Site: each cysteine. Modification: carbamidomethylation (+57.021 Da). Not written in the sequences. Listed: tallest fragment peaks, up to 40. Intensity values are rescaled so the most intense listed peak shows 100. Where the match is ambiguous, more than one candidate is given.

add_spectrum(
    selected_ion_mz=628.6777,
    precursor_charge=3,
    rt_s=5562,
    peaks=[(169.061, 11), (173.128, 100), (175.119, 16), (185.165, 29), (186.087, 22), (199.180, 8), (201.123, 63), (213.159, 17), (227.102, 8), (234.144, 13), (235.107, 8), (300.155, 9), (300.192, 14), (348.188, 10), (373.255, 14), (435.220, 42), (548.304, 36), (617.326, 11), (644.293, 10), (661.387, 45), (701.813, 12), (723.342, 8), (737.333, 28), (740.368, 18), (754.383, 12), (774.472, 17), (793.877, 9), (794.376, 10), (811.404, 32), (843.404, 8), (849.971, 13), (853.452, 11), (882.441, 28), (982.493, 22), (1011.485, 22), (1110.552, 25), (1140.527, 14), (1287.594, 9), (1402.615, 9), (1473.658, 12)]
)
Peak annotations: 234.144 (y2 +SK), 348.188 (y3 +N), 435.220 (y4 +S), 548.304 (y5 +I), 661.387 (y6 +L), 774.472 (y7 +I), 849.971 (y15^2), 186.087 (b2 +AN), 740.368 (b7), 853.452 (b8 +I), 982.493 (b9 +E), 1110.552 (b10 +Q), 169.061 (b2-NH3), 723.342 (b7-NH3)
Suggested sequence: ANATRPEIEQILISNSK
Assignment confidence: 0.99
Modifications: none; Formula: C80H138N24O28; Precursor mass error: +0.0 ppm; Cleavages seen: 10 of 16; Protein's organism: Ruegeria pomeroyi; Measured neutral mass: 1883.011 Da
Further peaks fit a co-eluting peptide: TVVIADFEEAGHEDVVR [z=3] - 175.119 (y1), 201.123 (b2), 300.192 (b3), 373.255 (y3), 617.326 (y5), 754.383 (y6), 811.404 (y7), 882.441 (y8), 1011.485 (y9), 1140.527 (y10), 1287.594 (y11), 1402.615 (y12), 1473.658 (y13)

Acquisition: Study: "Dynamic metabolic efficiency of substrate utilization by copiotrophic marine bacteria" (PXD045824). Species listed for the study: Alteromonas macleodii and Ruegeria pomeroyi DSS-3. Conditions of this sample: strain: DSS-3; material: cells; medium: acetate. Digestion protease: trypsin. Acquired on Orbitrap Fusion.